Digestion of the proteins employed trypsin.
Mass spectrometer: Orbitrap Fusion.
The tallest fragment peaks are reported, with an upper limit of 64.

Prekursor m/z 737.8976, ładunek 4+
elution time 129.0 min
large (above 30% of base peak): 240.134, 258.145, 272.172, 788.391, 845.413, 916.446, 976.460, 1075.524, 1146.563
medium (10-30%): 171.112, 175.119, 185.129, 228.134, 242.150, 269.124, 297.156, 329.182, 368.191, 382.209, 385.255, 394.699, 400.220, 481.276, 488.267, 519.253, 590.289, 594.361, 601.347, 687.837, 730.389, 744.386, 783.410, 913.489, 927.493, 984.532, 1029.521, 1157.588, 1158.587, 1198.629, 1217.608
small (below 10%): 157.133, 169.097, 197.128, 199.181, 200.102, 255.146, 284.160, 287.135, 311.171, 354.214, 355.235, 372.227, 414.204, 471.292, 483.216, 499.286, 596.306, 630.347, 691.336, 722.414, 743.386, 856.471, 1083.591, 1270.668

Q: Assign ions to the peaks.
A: [(845.41, "y8"), (916.45, "y9"), (788.39, "y7"), (984.53, "b9"), (1198.63, "b11"), (481.28, "int(PAQAL)"), (297.16, "int(PAQ)"), (242.15, "int(LGA)"), (175.12, "y1"), (368.19, "int(PAQA)"), (394.70, "y7^2"), (519.25, "y4"), (1029.52, "y10"), (1158.59, "y11 iso1"), (1157.59, "y11"), (783.41, "b15^2"), (590.29, "y5"), (228.13, "int(GAV)"), (913.49, "b8"), (594.36, "int(PAQALI)"), (287.14, "y2-NH3"), (1083.59, "b10"), (743.39, "b6"), (1270.67, "y12"), (856.47, "b7"), (691.34, "y6"), (414.20, "y3-H2O"), (355.24, "int(LIQ)")]

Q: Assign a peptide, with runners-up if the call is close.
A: VDRLMQLGAVDPAQALIQLAGPTASQER (prob. 99%)